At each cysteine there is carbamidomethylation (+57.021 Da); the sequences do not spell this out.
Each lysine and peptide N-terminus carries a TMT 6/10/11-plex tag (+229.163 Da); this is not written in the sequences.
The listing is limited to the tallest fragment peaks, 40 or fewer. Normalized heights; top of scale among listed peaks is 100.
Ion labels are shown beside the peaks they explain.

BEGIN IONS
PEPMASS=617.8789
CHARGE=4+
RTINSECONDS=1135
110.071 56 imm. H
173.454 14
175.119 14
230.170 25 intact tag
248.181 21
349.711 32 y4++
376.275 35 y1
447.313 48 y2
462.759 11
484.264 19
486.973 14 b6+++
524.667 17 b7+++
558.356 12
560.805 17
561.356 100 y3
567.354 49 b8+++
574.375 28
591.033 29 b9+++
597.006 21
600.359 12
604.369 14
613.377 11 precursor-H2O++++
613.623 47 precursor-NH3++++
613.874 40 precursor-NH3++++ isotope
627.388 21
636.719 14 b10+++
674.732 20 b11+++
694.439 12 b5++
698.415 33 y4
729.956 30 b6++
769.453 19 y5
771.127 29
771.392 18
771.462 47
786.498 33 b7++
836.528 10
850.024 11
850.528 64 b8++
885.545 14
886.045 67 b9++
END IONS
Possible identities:
  KKWEQALQAHNAK [0.99]
PTMs: only the fixed ones | Theoretical neutral mass: 2467.4835 Da | Explained intensity: 71% | Bond coverage: 8 of 12 | Protein: Dynein regulatory complex protein 1 (DRC1, Q96MC2) | Location: 242-254 | Organism: Homo sapiens | Neutral mass: 2467.486 Da | Residues the ladder does not order: K1-Q5

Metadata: The sample comes from Homo sapiens. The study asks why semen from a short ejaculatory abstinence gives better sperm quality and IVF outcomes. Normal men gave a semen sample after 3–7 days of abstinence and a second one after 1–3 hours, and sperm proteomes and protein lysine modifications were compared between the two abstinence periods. Recorded for this sample: material: sperm from semen; clinical group: normal. Digest: trypsin. The spectra come from Orbitrap Fusion, and fragmentation was by HCD.